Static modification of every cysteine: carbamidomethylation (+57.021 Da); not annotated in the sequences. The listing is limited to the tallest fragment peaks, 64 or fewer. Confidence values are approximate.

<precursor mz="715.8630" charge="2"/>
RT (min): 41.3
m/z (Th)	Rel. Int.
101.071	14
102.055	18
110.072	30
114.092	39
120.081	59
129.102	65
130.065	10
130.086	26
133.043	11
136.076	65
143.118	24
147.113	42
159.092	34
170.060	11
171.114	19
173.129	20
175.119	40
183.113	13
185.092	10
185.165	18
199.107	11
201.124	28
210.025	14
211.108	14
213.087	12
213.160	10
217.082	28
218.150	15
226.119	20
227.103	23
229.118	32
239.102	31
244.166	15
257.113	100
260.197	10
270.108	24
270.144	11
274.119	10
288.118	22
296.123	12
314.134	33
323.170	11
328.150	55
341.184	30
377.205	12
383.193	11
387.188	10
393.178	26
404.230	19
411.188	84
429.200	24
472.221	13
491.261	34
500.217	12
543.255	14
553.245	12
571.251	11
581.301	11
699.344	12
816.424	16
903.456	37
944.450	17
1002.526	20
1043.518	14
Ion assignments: 102.055 = imm(E), 114.092 = a1, 129.102 = y1-H2O, 130.086 = y1-NH3, 147.113 = y1, 159.092 = imm(W), 199.107 = int(PE-CO), 201.124 = y2-NH3, 217.082 = int(ES), 218.150 = y2, 227.103 = int(PE), 229.118 = a2, 239.102 = b2-H2O, 257.113 = b2, 270.108 = int(DAT-H2O), 274.119 = int(SW), 288.118 = int(DAT), 296.123 = int(PES-H2O), 314.134 = int(PES), 328.150 = b3, 387.188 = int(DATV), 404.230 = y3, 411.188 = b4-H2O, 429.200 = b4, 491.261 = y4, 500.217 = int(PESW), 571.251 = int(PESWA), 699.344 = y6-H2O, 816.424 = y7, 903.456 = y8, 1002.526 = y9
Proposed peptides: {"[Acetyl]-VDATVSVPESWAK": "99%"}
Modified residues: acetylation on the N-terminus | Formula: C64H99N15O22 | Theoretical neutral mass: 1429.7089 Da | Mass error: +1.8 ppm | Intensity explained: 60% | Cleavages seen: 9 of 12 | Taxon: Homo sapiens | Neutral mass: 1429.711 Da

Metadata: The sample material stems from Homo sapiens. Experimental condition: material: ejaculated spermatozoa. The sample was digested using trypsin. Precursor fragmentation: HCD.